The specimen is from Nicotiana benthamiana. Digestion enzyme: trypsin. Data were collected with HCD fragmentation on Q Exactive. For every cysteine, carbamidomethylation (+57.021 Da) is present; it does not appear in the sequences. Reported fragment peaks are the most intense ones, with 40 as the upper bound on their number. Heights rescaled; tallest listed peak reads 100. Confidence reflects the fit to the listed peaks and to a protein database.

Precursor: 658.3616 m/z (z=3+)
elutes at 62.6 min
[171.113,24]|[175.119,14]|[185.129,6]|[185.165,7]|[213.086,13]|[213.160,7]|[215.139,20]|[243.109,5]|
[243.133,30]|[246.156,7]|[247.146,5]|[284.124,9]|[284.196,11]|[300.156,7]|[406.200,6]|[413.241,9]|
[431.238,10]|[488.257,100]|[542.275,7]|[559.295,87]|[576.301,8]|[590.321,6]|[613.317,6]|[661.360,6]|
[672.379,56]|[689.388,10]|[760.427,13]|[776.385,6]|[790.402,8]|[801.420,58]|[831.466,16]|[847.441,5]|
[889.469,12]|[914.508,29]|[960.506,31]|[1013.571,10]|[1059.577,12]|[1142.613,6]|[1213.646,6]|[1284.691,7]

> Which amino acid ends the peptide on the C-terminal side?
Arginine, i.e. R.

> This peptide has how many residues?
19 amino acid residues.

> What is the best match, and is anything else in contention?
AVLEYLAAEVLELAGNAAR
Assignment confidence: very high

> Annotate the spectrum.
b2 = 171.11, y1 = 175.12, int. LA = 185.13, int. VL-CO = 185.17, int. VL = 213.16, int. LE-CO = 215.14, int. AGN = 243.11, int. LE = 243.13, y2 = 246.16, b3 = 284.20, int. AEV = 300.16, int. LEY = 406.20, b4 = 413.24, y4 = 431.24, y5 = 488.26, y6-NH3 = 542.28, y6 = 559.30, b5 = 576.30, y7 = 672.38, b6 = 689.39, b7 = 760.43, y8 = 801.42, b8 = 831.47, y9 = 914.51, b9 = 960.51, y10 = 1013.57, b10 = 1059.58, y11 = 1142.61, y12 = 1213.65, y13 = 1284.69

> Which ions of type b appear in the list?
b2, b3, b4, b5, b6, b7, b8, b9 and b10.

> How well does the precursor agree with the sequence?
Since the calculated m/z is 658.3616, the error works out to 0.0 ppm.